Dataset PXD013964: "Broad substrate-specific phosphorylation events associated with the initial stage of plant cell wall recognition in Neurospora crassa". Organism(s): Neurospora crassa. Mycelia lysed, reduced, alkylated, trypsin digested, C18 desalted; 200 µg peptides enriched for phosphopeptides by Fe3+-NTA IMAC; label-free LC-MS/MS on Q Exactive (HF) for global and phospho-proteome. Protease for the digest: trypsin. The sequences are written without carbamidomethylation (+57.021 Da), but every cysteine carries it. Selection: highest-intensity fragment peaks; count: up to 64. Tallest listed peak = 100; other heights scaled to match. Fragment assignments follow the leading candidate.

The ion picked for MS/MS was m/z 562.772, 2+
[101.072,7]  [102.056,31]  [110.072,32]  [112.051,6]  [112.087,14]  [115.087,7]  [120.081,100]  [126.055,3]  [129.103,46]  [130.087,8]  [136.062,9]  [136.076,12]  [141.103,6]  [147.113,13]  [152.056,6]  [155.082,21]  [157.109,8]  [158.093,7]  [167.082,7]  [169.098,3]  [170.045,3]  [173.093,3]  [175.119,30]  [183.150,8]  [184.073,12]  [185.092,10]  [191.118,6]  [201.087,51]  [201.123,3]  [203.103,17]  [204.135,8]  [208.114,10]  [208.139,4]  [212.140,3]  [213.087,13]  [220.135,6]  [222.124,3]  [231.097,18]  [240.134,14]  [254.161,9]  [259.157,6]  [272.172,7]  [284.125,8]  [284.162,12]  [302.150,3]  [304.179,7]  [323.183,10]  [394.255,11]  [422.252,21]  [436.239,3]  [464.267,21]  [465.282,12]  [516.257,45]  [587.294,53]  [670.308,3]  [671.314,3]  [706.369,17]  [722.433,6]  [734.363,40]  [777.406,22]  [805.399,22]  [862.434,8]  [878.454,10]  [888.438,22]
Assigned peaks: {"304.179": "b2", "516.257": "b4", "587.294": "b5", "734.363": "b6", "805.399": "b7", "201.087": "y2-H2O", "888.438": "b8-H2O", "706.369": "a6", "777.406": "a7", "284.125": "int PDA", "102.056": "E immonium", "112.087": "R-NH3 immonium", "120.081": "F immonium"}
Sequences that fit:
* RFPDAFATEA, 99%
Mods: none
Formula: C51H73N13O16
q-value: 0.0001
Protein's organism: Neurospora crassa